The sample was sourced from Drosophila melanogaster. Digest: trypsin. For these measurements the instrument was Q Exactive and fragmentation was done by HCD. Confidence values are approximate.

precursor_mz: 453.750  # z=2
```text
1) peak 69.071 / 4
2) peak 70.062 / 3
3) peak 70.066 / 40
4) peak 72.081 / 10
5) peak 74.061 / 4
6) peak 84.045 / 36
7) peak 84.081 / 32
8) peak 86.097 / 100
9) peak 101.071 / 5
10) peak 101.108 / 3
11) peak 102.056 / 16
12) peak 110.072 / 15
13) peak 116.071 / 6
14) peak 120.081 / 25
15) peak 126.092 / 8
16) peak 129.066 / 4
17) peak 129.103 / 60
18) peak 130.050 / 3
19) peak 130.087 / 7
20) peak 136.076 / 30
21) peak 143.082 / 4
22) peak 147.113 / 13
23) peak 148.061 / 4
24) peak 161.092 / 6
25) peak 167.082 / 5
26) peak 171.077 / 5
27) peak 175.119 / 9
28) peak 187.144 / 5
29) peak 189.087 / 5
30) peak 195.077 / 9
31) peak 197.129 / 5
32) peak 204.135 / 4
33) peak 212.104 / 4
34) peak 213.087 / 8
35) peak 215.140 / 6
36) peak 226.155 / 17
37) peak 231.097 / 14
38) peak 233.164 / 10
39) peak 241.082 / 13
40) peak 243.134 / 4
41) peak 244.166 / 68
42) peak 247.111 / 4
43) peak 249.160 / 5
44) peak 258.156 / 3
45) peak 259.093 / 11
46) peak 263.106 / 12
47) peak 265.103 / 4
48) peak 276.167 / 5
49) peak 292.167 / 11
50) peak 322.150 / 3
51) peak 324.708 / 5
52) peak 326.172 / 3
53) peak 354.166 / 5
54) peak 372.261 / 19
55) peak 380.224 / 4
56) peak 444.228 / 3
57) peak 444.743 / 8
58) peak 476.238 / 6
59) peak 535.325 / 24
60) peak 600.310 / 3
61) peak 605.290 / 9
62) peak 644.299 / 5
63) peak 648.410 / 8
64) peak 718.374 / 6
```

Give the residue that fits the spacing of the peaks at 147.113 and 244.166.
Measured gap 97.053 versus residue mass 97.053: a match to proline (P).

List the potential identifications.
EEIYKPK, probability 99%

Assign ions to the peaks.
imm L/I at 86.097; y2 at 244.166; y1-H2O at 129.103; imm P at 70.066; imm E-H2O at 84.045; imm K-NH3 at 84.081; imm Y at 136.076; y4 at 535.325; y3 at 372.261; y2-H2O at 226.155; a1 at 102.056; a2 at 231.097; b2-H2O at 241.082; y1 at 147.113; b2 at 259.093; int YK at 292.167; p-H2O 2+ at 444.743; y5 at 648.410; y1-NH3 at 130.087; int EI-CO at 215.140; y5 2+ at 324.708; b3-H2O at 354.166; y6-H2O 2+ at 380.224; int EI at 243.134; imm K at 101.108